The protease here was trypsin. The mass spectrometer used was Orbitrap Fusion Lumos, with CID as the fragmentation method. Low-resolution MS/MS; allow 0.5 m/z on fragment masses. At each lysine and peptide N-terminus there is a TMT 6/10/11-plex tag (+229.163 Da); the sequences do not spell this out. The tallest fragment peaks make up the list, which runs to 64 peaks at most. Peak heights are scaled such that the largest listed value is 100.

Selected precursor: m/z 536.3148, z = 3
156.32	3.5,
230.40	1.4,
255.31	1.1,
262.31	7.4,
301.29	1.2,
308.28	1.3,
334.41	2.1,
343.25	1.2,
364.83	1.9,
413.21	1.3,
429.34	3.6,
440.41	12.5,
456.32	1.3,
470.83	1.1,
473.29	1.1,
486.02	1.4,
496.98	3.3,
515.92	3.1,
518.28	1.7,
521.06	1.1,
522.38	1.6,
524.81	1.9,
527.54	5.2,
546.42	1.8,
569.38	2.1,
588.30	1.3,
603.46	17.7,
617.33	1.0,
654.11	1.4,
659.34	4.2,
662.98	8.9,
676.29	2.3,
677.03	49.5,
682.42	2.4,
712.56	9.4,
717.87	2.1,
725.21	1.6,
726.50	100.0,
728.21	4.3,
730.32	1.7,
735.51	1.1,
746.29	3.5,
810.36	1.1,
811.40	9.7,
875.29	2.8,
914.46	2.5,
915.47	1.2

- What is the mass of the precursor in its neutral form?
  Multiplying (m/z − 1.00728) by 3 gives a neutral mass of 1605.923 Da.

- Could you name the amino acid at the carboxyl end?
  Histidine, written H.

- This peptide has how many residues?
  Peptide length = 12 residues.

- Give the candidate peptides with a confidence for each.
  {"APIRPDIVNFVH": "99%"}

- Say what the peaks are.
  334.41 = b4++ | 440.41 = b6++ | 496.98 = b7++ | 515.92 = y4 | 603.46 = b9++ | 677.03 = b10++ | 726.50 = b11++ | 728.21 = y6 | 746.29 = b5-H2O